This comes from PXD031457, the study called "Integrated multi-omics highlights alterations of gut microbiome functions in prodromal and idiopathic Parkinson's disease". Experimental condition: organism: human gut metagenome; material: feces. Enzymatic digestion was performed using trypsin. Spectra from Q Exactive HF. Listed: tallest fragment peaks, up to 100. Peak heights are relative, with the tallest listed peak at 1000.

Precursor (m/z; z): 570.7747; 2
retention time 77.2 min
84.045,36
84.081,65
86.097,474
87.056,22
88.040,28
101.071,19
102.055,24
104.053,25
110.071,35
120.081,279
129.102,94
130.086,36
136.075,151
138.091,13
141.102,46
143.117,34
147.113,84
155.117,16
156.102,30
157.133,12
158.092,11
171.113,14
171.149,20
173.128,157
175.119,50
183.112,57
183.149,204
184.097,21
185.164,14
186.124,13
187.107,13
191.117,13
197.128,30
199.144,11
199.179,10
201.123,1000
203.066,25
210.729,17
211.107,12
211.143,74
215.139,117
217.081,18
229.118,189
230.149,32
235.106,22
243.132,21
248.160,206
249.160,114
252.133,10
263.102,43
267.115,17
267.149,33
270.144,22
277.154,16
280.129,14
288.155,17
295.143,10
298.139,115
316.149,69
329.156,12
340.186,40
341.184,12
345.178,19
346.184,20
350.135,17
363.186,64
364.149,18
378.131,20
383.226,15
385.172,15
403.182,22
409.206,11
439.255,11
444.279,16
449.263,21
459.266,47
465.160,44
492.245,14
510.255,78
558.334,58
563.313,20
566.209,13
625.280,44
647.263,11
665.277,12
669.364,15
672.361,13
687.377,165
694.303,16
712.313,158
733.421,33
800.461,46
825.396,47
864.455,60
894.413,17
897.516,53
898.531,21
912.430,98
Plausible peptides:
#1 DLSLSDFDTK (high)
Formula: C49H77N11O20
Theoretical neutral mass: 1139.5346 Da
Mass error: +0.2 ppm
Explained intensity: 60%
Cleavages seen: 8 of 9
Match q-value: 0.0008
Measured neutral mass: 1139.535 Da
Residues the ladder does not order: D1-L2
Ion assignments: 84.081 is imm. K-NH3, 86.097 is imm. L/I, 88.040 is a1, 120.081 is imm. F, 129.102 is y1-H2O, 130.086 is y1-NH3, 147.113 is y1, 201.123 is a2, 203.066 is internal-SD, 211.107 is b2-H2O, 217.081 is internal-DT, 229.118 is b2, 230.149 is y2-H2O, 235.106 is internal-DF-CO, 248.160 is y2, 263.102 is internal-DF, 288.155 is a3, 298.139 is b3-H2O, 316.149 is b3, 345.178 is y3-H2O, 350.135 is internal-SDF, 363.186 is y3, 364.149 is internal-FDT, 378.131 is internal-DFD, 403.182 is internal-SLSD, 465.160 is internal-SDFD, 492.245 is y4-H2O, 510.255 is y4, 625.280 is y5, 694.303 is y6-H2O, 712.313 is y6, 825.396 is y7, 894.413 is y8-H2O, 912.430 is y8